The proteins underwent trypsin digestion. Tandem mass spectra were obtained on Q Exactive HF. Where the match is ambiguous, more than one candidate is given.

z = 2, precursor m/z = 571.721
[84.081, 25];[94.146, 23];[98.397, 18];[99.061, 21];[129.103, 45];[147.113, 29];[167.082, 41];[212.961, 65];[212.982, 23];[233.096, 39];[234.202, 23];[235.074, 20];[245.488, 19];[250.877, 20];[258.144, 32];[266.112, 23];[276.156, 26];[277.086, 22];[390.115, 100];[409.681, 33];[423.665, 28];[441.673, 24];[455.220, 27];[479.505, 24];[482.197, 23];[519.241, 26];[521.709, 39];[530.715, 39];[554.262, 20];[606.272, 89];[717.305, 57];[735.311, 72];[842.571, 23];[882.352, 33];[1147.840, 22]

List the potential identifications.
EMM[Oxidation]ESDQEK
Confidence: 0.95
Not ruled out: -

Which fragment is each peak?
{"84.081": "immonium K-NH3", "129.103": "y1-H2O", "147.113": "y1", "233.096": "a2", "258.144": "y2-H2O", "276.156": "y2", "277.086": "internal-M[Oxidation]E", "390.115": "b3-H2O", "409.681": "y7-CH4SO++", "441.673": "y7++", "519.241": "y4", "606.272": "y5", "717.305": "y6-H2O", "735.311": "y6", "882.352": "y7"}

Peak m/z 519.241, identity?
It is y4 at m/z 519.241: the last 4 residues (DQEK), charge 1+.

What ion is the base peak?
The signal at m/z 390.115 corresponds to b3-H2O, namely the first 3 residues (EMM), charge 1+ after loss of water.

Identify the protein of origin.
Serine beta-lactamase-like protein LACTB, mitochondrial (LACTB, P83095), residues 246 to 254.

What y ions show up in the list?
y1, y2, y4, y5, y6 and y7.